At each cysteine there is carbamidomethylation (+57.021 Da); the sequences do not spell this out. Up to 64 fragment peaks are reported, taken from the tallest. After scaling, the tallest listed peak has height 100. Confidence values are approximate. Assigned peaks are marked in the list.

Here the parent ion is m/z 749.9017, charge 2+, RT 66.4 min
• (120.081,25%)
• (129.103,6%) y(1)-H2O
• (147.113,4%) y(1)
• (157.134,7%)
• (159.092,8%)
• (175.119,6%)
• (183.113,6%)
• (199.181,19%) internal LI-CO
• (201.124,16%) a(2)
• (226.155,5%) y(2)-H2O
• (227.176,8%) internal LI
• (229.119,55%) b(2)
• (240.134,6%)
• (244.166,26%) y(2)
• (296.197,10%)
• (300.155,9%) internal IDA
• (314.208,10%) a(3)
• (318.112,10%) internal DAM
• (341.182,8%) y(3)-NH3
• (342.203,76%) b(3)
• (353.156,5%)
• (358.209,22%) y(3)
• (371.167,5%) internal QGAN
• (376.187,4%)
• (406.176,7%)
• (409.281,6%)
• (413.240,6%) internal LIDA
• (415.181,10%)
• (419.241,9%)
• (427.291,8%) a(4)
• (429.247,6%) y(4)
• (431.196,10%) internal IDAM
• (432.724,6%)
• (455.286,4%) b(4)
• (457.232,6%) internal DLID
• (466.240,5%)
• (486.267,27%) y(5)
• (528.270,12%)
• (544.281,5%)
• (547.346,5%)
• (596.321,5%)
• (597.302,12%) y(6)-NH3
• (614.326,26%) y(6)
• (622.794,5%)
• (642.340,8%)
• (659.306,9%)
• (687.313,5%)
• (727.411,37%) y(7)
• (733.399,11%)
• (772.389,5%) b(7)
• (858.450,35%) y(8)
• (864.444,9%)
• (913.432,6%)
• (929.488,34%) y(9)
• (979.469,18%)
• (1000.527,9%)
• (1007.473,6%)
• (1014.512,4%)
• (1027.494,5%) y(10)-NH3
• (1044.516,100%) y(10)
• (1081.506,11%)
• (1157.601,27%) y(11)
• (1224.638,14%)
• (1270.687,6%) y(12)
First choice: LDLIDAMIQGANPK (99%)
Precursor error: +1.8 ppm
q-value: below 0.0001
Protein match: Dihydroxy-acid dehydratase (ilvD, Q7MYJ5)
Precursor neutral mass: 1497.789 Da
Order not fixed by the main ion series: L1-D2

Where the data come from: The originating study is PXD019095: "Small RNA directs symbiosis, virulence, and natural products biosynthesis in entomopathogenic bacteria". The sample originates from Photorhabdus laumondii. The enzyme used for digestion was trypsin. Spectra from Q Exactive.